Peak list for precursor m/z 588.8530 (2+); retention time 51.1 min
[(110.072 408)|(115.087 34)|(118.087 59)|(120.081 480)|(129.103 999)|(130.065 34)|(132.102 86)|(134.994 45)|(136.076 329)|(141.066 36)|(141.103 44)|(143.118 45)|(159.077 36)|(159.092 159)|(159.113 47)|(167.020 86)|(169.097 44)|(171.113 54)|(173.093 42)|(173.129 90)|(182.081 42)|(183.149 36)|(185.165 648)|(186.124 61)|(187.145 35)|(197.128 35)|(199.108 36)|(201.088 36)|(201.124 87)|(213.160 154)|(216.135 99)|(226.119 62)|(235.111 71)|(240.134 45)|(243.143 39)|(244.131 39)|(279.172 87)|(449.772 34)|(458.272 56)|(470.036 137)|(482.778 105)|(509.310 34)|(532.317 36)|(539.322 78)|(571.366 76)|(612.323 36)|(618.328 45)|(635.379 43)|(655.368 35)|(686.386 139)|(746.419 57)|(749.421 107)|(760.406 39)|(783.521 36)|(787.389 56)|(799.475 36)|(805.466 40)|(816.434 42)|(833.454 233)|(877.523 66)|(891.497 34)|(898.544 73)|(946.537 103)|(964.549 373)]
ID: VISKNKLDFL
How sure: very high
Formula: C55H93N13O15 | Theoretical neutral mass: 1175.6914 Da | Share of listed intensity explained: 36% | Backbone bonds with an ion: 7 of 9 | From protein: Proteasome subunit beta type-7 (PSMB7, Q99436) | Protein positions: 220-229 | Organism: Homo sapiens | Precursor neutral mass: 1175.691 Da | Residues the ladder does not order: K6-D8
Interpreted peaks:
132.102: y1
279.172: y2
635.379: y5
749.421: y6
877.523: y7
964.549: y8
482.778: y8^2
539.322: y9^2
213.160: b2
898.544: b8
449.772: b8^2
946.537: y8-18
185.165: a2
458.272: internal-SKNK
120.081: imm F

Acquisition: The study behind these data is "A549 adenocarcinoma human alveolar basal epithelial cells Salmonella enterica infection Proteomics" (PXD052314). The study covers Escherichia coli and Homo sapiens. The sample: strain: A549; material: cells. Digestion protocol: none (no protease). The peptide ions were fragmented by HCD; the mass spectrometer was Orbitrap Exploris 480.